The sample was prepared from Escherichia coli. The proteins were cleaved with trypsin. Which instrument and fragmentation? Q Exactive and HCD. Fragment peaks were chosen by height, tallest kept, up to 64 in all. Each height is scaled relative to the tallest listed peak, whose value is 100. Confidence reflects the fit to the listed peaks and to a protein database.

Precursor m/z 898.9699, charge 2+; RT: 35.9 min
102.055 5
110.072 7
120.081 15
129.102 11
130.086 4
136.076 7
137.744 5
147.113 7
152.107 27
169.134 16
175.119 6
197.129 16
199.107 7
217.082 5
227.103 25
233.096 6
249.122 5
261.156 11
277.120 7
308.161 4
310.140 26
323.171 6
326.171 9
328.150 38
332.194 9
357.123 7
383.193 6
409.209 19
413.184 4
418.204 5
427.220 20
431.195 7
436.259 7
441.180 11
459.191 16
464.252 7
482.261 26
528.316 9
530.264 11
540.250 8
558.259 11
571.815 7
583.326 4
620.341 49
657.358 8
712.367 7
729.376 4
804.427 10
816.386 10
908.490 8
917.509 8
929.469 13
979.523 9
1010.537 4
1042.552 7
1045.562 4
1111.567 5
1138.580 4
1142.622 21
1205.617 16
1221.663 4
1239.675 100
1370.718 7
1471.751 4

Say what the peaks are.
y1 +K = 147.11, y3 +GG = 261.16, y4 +A = 332.19, y5 +K(cr) = 528.32, y6 +E = 657.36, y7 +F = 804.43, y8 +L = 917.51, y9 +Q = 1045.56, y10 +P = 1142.62, y10^2+ = 571.82, y11 +P = 1239.68, y11^2+ = 620.34, y12 +M = 1370.72, y13 +T = 1471.75, b2 +VP = 197.13, b3 +E = 326.17, b4 +T = 427.22, b5 +M = 558.26, y1-H2O = 129.10, y1-NH3 = 130.09, y11-H2O = 1221.66, b3-H2O = 308.16, b4-H2O = 409.21, b5-H2O = 540.25, a2 = 169.13, a5 = 530.26, internal PE-CO = 199.11, internal PE = 227.10, internal TM = 233.10, internal FE-CO = 249.12, internal FE = 277.12, internal PET-H2O = 310.14, internal PPQ = 323.17, internal PET = 328.15, internal PPQL = 436.26, internal PETM = 459.19, internal PPQLF = 583.33, internal PPQLFE = 712.37, imm E = 102.06, imm F = 120.08

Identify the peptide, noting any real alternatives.
VPETMPPQLFEK(cr)AGGK (confidence 99%)

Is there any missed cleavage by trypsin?
No site was missed.

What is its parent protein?
NAD(P)H dehydrogenase (quinone) (wrbA, P0A8G6), residues 39 to 54.

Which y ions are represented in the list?
y1, y3, y4, y5, y6, y7, y8, y9, y10, y11, y12 and y13.